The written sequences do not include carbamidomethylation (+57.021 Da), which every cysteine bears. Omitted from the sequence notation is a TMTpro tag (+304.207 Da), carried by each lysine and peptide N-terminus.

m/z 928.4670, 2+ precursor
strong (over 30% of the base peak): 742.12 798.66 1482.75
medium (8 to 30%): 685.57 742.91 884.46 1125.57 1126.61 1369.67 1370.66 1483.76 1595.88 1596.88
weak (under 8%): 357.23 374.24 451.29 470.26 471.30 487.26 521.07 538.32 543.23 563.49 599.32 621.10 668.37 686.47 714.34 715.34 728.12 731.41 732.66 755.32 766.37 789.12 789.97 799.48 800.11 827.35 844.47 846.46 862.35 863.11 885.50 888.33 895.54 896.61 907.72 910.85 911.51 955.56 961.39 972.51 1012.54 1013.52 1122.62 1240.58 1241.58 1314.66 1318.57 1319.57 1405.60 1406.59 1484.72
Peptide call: DFTSEQIDEILQN
Match confidence: 99%
Close rivals: none found
PTMs: only the fixed ones | Chemical formula: C74[13C]7H127N17[15N]2O30 | Calculated monoisotopic mass: 1854.9172 Da | Protein match: Sodium/potassium-transporting ATPase subunit alpha-3 (ATP1A3, P13637) | Protein positions: 662-674 | Order taken from the database: D1-T3, Q12-N13
Explained peaks: 357.23 is y3-NH3+ | 374.24 is y3+ | 470.26 is y4-NH3+ | 487.26 is y4+ | 599.32 is y5-NH3+ | 668.37 is b3+ | 714.34 is y6-NH3+ | 715.34 is y6-NH3+ isotope | 731.41 is y6+ | 755.32 is b4+ | 827.35 is y7-NH3+ | 844.47 is y7+ | 884.46 is b5+ | 885.50 is b5+ isotope | 955.56 is y8-NH3+ | 972.51 is y8+ | 1012.54 is b6+ | 1013.52 is b6+ isotope | 1125.57 is b7+ | 1126.61 is b7+ isotope | 1240.58 is b8+ | 1241.58 is b8+ isotope | 1369.67 is b9+ | 1370.66 is b9+ isotope | 1482.75 is b10+ | 1483.76 is b10+ isotope | 1595.88 is b11+ | 1596.88 is b11+ isotope

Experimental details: Origin (species): Homo sapiens. Retina punches were lysed in SDS/TEAB by bead beating and sonication, then S-Trap trypsin digested and TMTpro 16-plex labelled. The mixture was split into 20 online high-pH fractions, then run on low-pH 140-min RP LC on an Orbitrap Eclipse with SPS-MS3. Conditions of this sample: material: retina (macular punch inferior to fovea); mixed in multiplex: post-mortem interval 12 h and 18 h, 7 donors; fraction: high pH fraction 20% acetonitrile. Protein cleavage by trypsin. Note that the data were acquired on Orbitrap Eclipse with CID fragmentation. Expect fragment mass errors of up to 0.5 m/z.